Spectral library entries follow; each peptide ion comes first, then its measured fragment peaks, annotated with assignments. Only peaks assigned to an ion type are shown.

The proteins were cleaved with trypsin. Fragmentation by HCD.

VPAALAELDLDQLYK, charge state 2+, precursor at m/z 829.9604
141.102 ... 137 internal PA-CO
147.113 ... 120 y1
169.097 ... 434 internal PA
169.134 ... 232 a2
185.129 ... 69 internal AL
197.128 ... 355 b2
201.123 ... 85 internal LD-CO
229.118 ... 150 internal LD
240.134 ... 961 internal PAA
244.093 ... 63 internal DQ
256.166 ... 86 internal AAL
268.165 ... 320 b3
310.176 ... 284 y2
311.208 ... 281 a4
314.172 ... 61 internal LAE
339.202 ... 524 b4
353.218 ... 474 internal PAAL
357.177 ... 271 internal LDQ
423.262 ... 120 y3
424.255 ... 231 internal PAALA
452.287 ... 202 b5
470.261 ... 65 internal LDQL
472.207 ... 53 internal DLDQ
495.331 ... 57 a6
523.323 ... 123 b6
533.311 ... 57 y4-H2O
534.293 ... 131 y4-NH3
551.320 ... 289 y4
553.298 ... 201 internal PAALAE
652.369 ... 148 b7
666.347 ... 209 y5
779.429 ... 272 y6
880.474 ... 118 b9
894.458 ... 404 y7
1007.541 ... 410 y8
1108.583 ... 66 b11
1118.574 ... 51 y9-H2O
1136.582 ... 535 y9
1190.590 ... 187 y10-NH3
1207.620 ... 999 y10
1303.672 ... 68 y11-NH3
1320.704 ... 451 y11
1391.741 ... 361 y12
1462.781 ... 299 y13
1559.825 ... 57 y14
1560.829 ... 71 y14 isotope
How sure: fairly high, 90%

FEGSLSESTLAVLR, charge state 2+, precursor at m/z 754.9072
173.129 ... 40 internal SL-CO
175.120 ... 180 y1
201.123 ... 56 internal SL
240.134 ... 39 internal GSL-H2O
249.123 ... 458 a2
258.146 ... 25 internal GSL
277.117 ... 365 b2
288.203 ... 63 y2
334.140 ... 149 b3
387.272 ... 46 y3
403.162 ... 143 b4-H2O
421.173 ... 94 b4
458.307 ... 107 y4
571.392 ... 37 y5
672.438 ... 134 y6
759.471 ... 448 y7
888.514 ... 446 y8
957.522 ... 53 y9-H2O
975.544 ... 999 y9
1088.628 ... 279 y10
1175.666 ... 60 y11
1232.679 ... 598 y12
How sure: fairly high, 90%

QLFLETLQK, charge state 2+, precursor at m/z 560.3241
147.113 ... 488 y1
197.129 ... 702 internal TL-H2O
214.155 ... 815 a2
215.139 ... 140 internal TL
224.139 ... 481 b2-H2O
225.123 ... 144 b2-NH3
233.164 ... 300 internal LF-CO
242.150 ... 310 b2
243.134 ... 84 internal LE
257.159 ... 269 y2-H2O
258.144 ... 449 y2-NH3
261.159 ... 177 internal LF
275.172 ... 336 y2
371.207 ... 186 b3-H2O
372.192 ... 227 b3-NH3
388.253 ... 276 y3
389.217 ... 78 b3
484.291 ... 64 b4-H2O
489.302 ... 614 y4
551.316 ... 273 parent-H2O^2
551.816 ... 356 parent-NH3^2
613.337 ... 86 b5-H2O
618.346 ... 999 y5
714.386 ... 331 b6-H2O
731.429 ... 609 y6
827.475 ... 71 b7-H2O
878.497 ... 692 y7
How sure: high, 99%